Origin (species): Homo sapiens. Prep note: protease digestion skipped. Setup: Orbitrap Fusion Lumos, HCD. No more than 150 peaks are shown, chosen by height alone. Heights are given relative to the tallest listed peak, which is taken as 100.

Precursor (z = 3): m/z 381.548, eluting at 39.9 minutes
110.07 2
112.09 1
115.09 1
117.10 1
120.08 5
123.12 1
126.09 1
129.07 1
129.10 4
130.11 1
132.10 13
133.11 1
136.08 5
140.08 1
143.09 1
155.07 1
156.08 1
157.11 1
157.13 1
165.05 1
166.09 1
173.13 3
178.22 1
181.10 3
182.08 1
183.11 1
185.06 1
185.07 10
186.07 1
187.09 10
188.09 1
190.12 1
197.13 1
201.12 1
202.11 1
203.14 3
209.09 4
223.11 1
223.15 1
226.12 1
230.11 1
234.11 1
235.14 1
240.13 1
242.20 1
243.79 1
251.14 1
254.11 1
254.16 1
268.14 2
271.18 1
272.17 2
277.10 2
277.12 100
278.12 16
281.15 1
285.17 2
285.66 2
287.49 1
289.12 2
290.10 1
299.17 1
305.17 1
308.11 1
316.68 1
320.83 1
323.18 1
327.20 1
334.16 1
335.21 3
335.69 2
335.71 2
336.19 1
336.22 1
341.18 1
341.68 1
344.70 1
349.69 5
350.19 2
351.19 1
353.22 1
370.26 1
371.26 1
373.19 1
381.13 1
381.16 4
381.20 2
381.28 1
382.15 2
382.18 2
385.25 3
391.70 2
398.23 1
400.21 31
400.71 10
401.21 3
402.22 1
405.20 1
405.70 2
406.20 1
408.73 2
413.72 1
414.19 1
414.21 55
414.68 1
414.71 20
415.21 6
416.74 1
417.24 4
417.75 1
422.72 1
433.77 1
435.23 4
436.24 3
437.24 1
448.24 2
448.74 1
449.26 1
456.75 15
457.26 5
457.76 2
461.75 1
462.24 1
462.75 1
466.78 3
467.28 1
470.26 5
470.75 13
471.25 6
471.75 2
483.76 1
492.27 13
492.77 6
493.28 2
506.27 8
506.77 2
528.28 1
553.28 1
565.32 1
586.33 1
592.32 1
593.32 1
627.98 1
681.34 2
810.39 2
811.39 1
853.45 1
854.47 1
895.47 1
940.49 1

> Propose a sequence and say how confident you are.
- RQREQEIAL - 99%

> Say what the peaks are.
{"112.09": "Imm-R-NH3", "132.10": "y(1)", "133.11": "y(1) 13C", "203.14": "y(2)", "268.14": "b(2)-NH3", "285.17": "b(2)", "285.66": "b(4)²⁺", "341.18": "b(5)-NH3²⁺", "341.68": "b(5)-NH3²⁺ 13C", "349.69": "b(5)²⁺", "350.19": "b(5)²⁺ 13C", "405.20": "b(6)-H2O²⁺", "405.70": "b(6)-NH3²⁺", "406.20": "b(6)-NH3²⁺ 13C", "414.21": "b(6)²⁺", "414.71": "b(6)²⁺ 13C", "415.21": "b(6)²⁺ 13C2", "461.75": "b(7)-H2O²⁺", "462.24": "b(7)-NH3²⁺", "470.75": "b(7)²⁺", "471.25": "b(7)²⁺ 13C", "471.75": "b(7)²⁺ 13C2", "506.27": "b(8)²⁺", "506.77": "b(8)²⁺ 13C", "553.28": "b(4)-NH3", "681.34": "b(5)-NH3", "810.39": "b(6)-NH3", "811.39": "b(6)-NH3 13C", "940.49": "b(7)"}

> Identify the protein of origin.
GRB10-interacting GYF protein 2 (GIGYF2, Q6Y7W6), residues 796 to 804.

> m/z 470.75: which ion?
That's b(7)²⁺ at m/z 470.75, in other words the first 7 residues (RQREQEI), charge 2+.